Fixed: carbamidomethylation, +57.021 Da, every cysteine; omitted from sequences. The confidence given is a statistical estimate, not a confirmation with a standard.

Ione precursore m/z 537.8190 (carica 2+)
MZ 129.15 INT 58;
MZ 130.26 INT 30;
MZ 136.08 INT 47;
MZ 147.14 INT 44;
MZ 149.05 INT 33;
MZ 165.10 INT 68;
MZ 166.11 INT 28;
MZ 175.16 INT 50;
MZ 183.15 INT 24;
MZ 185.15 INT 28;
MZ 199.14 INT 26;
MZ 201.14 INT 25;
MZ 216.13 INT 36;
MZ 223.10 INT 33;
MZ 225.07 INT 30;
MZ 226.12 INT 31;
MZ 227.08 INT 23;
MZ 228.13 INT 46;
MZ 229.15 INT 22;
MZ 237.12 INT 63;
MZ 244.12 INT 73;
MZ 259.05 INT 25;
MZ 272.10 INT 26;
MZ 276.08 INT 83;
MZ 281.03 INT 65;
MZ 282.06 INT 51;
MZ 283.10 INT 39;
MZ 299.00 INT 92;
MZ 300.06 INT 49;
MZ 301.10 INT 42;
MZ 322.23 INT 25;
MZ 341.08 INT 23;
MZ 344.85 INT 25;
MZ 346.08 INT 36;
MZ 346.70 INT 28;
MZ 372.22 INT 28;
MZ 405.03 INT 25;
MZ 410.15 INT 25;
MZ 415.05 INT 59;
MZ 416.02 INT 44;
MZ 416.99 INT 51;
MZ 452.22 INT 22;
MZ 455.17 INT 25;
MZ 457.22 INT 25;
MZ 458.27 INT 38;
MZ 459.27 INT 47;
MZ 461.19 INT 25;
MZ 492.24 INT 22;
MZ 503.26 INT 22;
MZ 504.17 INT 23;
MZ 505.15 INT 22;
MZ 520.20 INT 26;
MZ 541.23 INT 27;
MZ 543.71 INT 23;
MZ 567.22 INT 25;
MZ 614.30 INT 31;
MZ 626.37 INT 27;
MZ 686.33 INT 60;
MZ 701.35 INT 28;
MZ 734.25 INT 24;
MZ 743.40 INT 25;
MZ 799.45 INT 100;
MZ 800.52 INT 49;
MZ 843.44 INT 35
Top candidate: FQLNLSKPK
How sure: 0.99
Matched intensity: 23% | Cleavages seen: 7 of 8 | Source protein: Na-Ca exchanger/integrin-beta4 (Tery_0666, Q118G9)
Fragment ions: 147.14 [y1], 226.12 [y2-18], 244.12 [y2], 259.05 [b2-17], 276.08 [b2], 372.22 [y3], 459.27 [y4], 503.26 [b4], 686.33 [y6], 799.45 [y7], 800.52 [y7 M+1]

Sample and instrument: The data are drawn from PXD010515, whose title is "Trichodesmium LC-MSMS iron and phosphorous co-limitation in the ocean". Sample origin: Trichodesmium erythraeum IMS101. The sample: strain: IMS101. Protein digestion was performed with trypsin. Spectrometer: Orbitrap Fusion. Fragment m/z values are accurate only to about 0.5.